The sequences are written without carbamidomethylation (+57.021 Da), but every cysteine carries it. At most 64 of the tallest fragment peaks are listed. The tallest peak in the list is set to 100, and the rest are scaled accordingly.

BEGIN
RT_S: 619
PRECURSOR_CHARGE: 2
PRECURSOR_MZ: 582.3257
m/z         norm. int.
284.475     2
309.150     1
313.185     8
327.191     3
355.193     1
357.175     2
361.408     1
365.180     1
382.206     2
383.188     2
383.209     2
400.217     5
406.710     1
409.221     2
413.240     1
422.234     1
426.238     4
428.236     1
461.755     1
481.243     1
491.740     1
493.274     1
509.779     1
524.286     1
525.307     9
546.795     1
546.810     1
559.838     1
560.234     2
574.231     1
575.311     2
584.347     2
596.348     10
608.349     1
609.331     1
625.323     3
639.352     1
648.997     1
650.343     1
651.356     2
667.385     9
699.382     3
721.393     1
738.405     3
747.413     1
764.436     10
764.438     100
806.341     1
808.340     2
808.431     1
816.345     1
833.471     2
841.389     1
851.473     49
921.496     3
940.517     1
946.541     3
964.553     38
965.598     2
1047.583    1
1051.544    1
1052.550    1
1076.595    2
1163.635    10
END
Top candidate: unidentified

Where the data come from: Origin (species): Homo sapiens. The peptides come from proteins digested with trypsin. Setup: timsTOF Pro, CID.